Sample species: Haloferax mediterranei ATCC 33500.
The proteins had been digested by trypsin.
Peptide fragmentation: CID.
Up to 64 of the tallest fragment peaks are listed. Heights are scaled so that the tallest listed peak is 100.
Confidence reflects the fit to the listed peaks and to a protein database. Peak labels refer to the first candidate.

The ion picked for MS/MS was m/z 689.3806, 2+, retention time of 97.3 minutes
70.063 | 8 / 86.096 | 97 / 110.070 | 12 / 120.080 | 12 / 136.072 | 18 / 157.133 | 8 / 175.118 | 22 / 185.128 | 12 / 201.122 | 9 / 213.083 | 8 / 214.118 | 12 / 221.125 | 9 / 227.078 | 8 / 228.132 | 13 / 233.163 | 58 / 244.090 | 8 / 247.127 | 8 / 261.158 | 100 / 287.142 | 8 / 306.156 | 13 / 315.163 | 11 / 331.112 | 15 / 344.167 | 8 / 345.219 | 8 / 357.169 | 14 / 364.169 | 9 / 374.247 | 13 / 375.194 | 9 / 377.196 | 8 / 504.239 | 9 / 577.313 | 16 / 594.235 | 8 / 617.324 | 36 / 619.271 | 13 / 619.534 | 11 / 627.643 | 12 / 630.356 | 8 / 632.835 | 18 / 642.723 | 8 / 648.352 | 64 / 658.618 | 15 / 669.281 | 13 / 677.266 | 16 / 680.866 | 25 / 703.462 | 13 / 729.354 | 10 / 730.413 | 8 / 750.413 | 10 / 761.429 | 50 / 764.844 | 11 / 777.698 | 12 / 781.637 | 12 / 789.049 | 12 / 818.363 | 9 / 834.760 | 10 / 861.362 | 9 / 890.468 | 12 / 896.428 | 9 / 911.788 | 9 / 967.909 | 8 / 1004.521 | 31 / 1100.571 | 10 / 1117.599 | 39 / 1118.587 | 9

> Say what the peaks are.
mz,ion
175.118,y1 +R
306.156,y2 +M
377.196,y3 +A
577.313,y5 +SL
648.352,y6 +A
761.429,y7 +I
890.468,y8 +E
1004.521,y9 +N
1117.599,y10 +I
632.835,y11(2+) +F
261.158,b2 +IF
374.247,b3 +I
617.324,b5 +NE
730.413,b6 +I
1100.571,y10-17
233.163,a2
680.866,p-17(2+)
157.133,internal IA-28
185.128,internal IA
201.122,internal SL
228.132,internal IN
244.090,internal NE
504.239,internal FINE
86.096,L/I immonium
120.080,F immonium

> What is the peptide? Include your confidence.
IFINEIASLAMR [very strong]

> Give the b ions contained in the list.
b2, b3, b5 and b6.